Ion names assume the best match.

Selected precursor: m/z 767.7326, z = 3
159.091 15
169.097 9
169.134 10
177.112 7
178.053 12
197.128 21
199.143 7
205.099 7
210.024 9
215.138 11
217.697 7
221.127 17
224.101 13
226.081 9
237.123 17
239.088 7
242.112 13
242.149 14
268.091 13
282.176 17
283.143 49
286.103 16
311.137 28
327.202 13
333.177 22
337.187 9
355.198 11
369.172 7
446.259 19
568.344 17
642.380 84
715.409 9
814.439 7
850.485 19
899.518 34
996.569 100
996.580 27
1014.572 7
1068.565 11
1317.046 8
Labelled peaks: 333.177 y3; 446.259 y4; 642.380 y6; 899.518 y9; 996.569 y10; 311.137 b2; 283.143 a2; 169.134 internal-PV-CO; 197.128 internal-PV; 215.138 internal-LT; 224.101 internal-PGS-H2O; 242.112 internal-PGS; 242.149 internal-QL; 355.198 internal-PGSL
Ranked matches:
#1 FYLTSGMQLTYPGSLPVIGEK - 90%
Mods: none; Calculated monoisotopic mass: 2300.1763 Da; Explained intensity: 59%; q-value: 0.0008; From protein: Inactive serine/threonine-protein kinase TEX14 (Tex14, Q7M6U3); Position in protein: 213-233; Organism: Mus musculus; Observed mass: 2300.176 Da; Order not fixed by the main ion series: F1-Y2, L3-Y11, G13-L15, P16-V17, G19-K21

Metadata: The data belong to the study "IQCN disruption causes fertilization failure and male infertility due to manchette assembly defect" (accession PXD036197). organism=Mus musculus. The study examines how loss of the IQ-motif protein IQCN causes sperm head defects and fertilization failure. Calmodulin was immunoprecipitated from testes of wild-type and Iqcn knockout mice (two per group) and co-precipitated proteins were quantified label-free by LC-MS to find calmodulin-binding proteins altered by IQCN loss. Sample details: strain: C57BL/6J; material: testis; time: 8 weeks of age; extract: calmodulin immunoprecipitation eluate. For digestion, trypsin was used. Analysis was carried out on Q Exactive HF. Fragment m/z values are singly charged equivalents where a charge could be assigned, and as recorded otherwise.